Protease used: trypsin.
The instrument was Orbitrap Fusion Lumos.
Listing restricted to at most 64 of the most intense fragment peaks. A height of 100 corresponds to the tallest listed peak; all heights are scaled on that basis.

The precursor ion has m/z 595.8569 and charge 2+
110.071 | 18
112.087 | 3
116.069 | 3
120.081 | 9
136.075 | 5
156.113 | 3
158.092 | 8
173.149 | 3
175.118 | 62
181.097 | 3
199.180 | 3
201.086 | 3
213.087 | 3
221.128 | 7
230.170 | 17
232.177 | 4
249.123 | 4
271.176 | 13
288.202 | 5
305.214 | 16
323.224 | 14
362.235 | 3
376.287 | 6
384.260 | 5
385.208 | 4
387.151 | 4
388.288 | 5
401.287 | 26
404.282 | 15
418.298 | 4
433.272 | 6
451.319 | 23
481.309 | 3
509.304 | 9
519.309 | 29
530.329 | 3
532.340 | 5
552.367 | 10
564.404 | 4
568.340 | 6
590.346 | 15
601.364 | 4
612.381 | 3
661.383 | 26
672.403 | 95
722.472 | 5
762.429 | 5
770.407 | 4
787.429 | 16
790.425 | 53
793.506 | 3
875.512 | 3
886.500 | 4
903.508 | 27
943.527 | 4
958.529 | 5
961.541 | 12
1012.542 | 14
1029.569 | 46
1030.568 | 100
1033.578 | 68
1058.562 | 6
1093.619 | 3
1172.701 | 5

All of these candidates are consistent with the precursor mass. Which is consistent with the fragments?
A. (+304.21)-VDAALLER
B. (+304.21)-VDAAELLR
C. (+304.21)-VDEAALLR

Final answer: B, (+304.21)-VDAAELLR. Matched b and y ion counts: 9 for A, 13 for B and 9 for C.

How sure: confident
Peak annotations:
| m/z | ion |
|---|---|
| 672.403 | y(6) |
| 175.118 | y(1) |
| 790.425 | b(5) |
| 519.309 | b(2) |
| 903.508 | b(6) |
| 661.383 | b(4) |
| 401.287 | y(3) |
| 305.214 | cleaved tag |
| 787.429 | y(7) |
| 404.282 | b(1) |
| 590.346 | b(3) |
| 271.176 | y(2)-NH3 |
| 158.092 | y(1)-NH3 |
| 376.287 | a(1) |
| 384.260 | y(3)-NH3 |
| 288.202 | y(2) |
| 762.429 | a(5) |
| 601.364 | y(5) |
| 770.407 | y(7)-NH3 |
| 387.151 | int(DAAE) |
| 385.208 | int(AAEL) |
| 875.512 | a(6) |
| 201.086 | int(AE) |
| 530.329 | y(4) |
| 112.087 | imm. R-NH3 |